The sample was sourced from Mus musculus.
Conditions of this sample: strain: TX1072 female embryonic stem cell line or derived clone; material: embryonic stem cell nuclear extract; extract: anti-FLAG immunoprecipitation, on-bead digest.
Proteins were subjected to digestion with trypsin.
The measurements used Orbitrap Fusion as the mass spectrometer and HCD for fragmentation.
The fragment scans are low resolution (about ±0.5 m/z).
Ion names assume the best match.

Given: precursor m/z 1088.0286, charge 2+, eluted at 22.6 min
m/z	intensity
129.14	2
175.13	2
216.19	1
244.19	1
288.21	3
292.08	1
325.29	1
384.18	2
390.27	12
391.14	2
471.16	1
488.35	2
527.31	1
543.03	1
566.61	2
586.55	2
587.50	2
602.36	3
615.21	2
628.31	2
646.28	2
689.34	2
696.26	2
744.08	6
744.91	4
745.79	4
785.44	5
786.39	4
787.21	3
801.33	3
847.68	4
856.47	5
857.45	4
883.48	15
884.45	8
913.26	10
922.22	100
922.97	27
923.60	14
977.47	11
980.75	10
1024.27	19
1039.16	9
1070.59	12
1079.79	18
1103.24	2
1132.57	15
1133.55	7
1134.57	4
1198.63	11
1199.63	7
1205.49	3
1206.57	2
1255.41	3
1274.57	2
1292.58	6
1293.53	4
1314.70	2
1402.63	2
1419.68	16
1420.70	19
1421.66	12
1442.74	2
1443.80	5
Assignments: 883.48: y8, 390.27: y3, 1198.63: y11, 977.47: b10, 980.75: y19(2+), 884.45: y8 isotope, 1199.63: y11 isotope, 1292.58: b13, 786.39: y7, 1293.53: b13 isotope, 602.36: y5, 1205.49: b12, 1442.74: y13, 1206.57: b12 isotope, 129.14: y1-H2O, 628.31: b7-H2O, 689.34: y6, 1274.57: b13-H2O, 391.14: y3 isotope, 527.31: b6-H2O, 216.19: b2
Peptide call: SKGSQGTSPFPMSPPSPDSRK, probability 99%
Molecular formula: C92H147N27O32S | Calculated monoisotopic mass: 2174.0426 Da | Precursor mass error: +0.0 ppm | Intensity explained: 24% | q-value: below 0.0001 | Protein match: Liprin-beta-1 (Ppfibp1, Q8C8U0) | Residues: 523-543 | Protein's organism: Mus musculus | Neutral mass: 2174.043 Da | Order taken from the database: S1-K2, G3-S8, P9-F10, P11-M12, P17-D18, S19-K21